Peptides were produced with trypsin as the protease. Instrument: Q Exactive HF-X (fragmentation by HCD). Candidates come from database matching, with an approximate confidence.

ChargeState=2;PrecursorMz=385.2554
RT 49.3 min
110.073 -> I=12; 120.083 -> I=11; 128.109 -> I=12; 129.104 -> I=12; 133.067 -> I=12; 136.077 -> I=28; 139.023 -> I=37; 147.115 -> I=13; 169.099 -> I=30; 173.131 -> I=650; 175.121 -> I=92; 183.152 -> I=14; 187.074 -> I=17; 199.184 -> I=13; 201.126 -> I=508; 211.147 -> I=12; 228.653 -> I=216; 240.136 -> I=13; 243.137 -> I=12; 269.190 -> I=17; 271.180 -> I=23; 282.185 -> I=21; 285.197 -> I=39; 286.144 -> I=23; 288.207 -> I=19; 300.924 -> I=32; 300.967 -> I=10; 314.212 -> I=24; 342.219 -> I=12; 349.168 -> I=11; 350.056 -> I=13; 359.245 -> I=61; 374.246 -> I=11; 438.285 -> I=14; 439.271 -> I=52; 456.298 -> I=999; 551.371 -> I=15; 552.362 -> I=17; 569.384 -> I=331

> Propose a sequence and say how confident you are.
SLLPALR
Assignment confidence: 99%

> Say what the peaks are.
y1: 175.121
y2: 288.207
y3: 359.245
y4: 456.298
y4(2+): 228.653
y5: 569.384
y5(2+): 285.197
b2: 201.126
b3: 314.212
y2-NH3: 271.180
y3-NH3: 342.219
y4-H2O: 438.285
y4-NH3: 439.271
y5-NH3: 552.362
a2: 173.131
int(PA): 169.099
int(LP-CO): 183.152
int(LP): 211.147
int(LPA): 282.185

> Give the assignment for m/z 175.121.
m/z 175.121 is identified as y1, representing the last residue (R), charge 1+.

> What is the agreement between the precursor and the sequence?
Taking 385.2502 as the calculated m/z, the error equals +13.6 ppm.

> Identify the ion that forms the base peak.
Ion: y4. m/z: 456.298. Corresponds to the last 4 residues (PALR), charge 1+.

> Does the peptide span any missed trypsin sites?
There are none.